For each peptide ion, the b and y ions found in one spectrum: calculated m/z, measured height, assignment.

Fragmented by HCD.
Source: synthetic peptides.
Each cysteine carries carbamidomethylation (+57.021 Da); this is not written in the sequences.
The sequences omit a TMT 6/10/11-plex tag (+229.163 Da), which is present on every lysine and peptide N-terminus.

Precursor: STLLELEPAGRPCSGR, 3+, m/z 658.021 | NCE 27
  1015.5873/170 b7
  957.4683/20 y9
  899.4720/40 b15^2+
  886.5447/50 b6
  828.4303/30 y15^2+
  777.9065/20 y14^2+
  773.4606/180 b5
  721.3644/30 y13^2+
  698.9035/90 b11^2+
  664.8224/30 y12^2+
  600.3011/350 y11^2+
  576.2559/80 y5
  543.7591/10 y10^2+
  531.3340/40 b3
  479.2378/999 y9^2+
  418.2499/20 b2
  395.1928/20 y7^2+
  317.2022/40 b1
  288.6316/10 y5^2+
  175.1190/50 y1

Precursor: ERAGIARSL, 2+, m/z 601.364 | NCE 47
  827.4937/758 b6
  756.4565/276 b5
  687.4148/689 y7
  643.3725/241 b4
  616.3777/379 y6
  586.3510/103 b3
  559.3562/138 y5
  535.8170/517 b8^2+
  515.3139/551 b2
  492.3010/723 b7^2+
  446.2722/310 y4
  422.2616/310 y8^2+
  414.2505/310 b6^2+
  378.7319/207 b5^2+
  375.2350/207 y3
  359.2128/999 b1
  322.1899/379 b4^2+
  219.1339/861 y2
  132.1019/586 y1

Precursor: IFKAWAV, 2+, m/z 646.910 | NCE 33
  950.5661/200 y6
  847.5806/20 b3
  803.4977/60 y5
  588.3707/959 b6^2+
  552.8521/999 b5^2+
  490.3227/70 b2
  459.8125/420 b4^2+
  375.2027/10 y3
  343.2543/310 b1
  189.1234/20 y2

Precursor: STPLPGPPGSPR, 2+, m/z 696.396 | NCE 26
  1120.6200/180 b10
  1075.5895/270 y11
  974.5418/999 y10
  877.4890/50 y9
  782.4610/230 b6
  764.4050/789 y8
  667.3522/80 y7
  628.3867/929 b4
  610.3307/60 y6
  538.2984/60 y11^2+
  418.2499/829 b2
  382.7061/40 y8^2+
  317.2022/320 b1
  272.1717/60 y2
  175.1190/80 y1

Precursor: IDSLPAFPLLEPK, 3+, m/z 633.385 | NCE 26
  1183.6924/60 b9
  973.5556/719 b7
  925.5920/180 y6
  828.5392/60 y5
  826.4872/340 b6
  715.4551/210 y4
  658.3973/200 b4
  602.3711/300 y3
  545.3132/10 b3
  536.8339/60 y7^2+
  473.3285/999 y2
  463.2996/380 y6^2+
  458.2812/10 b2
  376.2757/60 y1
  237.1679/60 y2^2+